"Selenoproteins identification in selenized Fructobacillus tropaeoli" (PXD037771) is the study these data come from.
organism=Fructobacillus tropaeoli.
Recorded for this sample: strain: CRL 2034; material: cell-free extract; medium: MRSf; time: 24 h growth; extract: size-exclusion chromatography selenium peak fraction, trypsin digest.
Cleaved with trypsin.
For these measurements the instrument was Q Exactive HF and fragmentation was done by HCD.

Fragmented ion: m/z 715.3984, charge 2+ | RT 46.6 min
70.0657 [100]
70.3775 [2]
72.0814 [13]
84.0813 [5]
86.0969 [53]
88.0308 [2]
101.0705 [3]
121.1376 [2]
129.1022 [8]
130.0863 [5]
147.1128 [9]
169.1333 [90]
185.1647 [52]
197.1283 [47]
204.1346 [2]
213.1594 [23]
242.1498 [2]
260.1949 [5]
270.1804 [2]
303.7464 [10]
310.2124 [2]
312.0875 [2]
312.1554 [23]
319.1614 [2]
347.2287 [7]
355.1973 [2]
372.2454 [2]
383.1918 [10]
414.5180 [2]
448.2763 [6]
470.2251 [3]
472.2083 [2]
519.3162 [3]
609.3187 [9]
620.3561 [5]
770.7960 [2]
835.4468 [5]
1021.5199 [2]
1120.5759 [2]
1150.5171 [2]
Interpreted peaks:
147.1128,y1 +K
260.1949,y2 +L
347.2287,y3 +S
448.2763,y4 +T
519.3162,y5 +A
620.3561,y6 +T
835.4468,y8 +SQ
1021.5199,y10 +DA
1120.5759,y11 +V
609.3187,y12²⁺ +P
213.1594,b2 +IV
310.2124,b3 +P
129.1022,y1-H2O
130.0863,y1-NH3
185.1647,a2
169.1333,VP-CO internal
197.1283,VP internal
312.1554,PVD internal
383.1918,PVDA internal
470.2251,PVDAS internal
70.0657,imm. P
72.0814,imm. V
84.0813,imm. K-NH3
86.0969,imm. L/I
101.0705,imm. Q
Leading candidate: IVPVDASQTATSLK (99%)
PTMs: none; Chemical formula: C62H108N16O22; Calculated monoisotopic mass: 1428.7824 Da; Precursor mass error: -0.1 ppm; Explained intensity: 93%; Bonds covered: 10 of 13; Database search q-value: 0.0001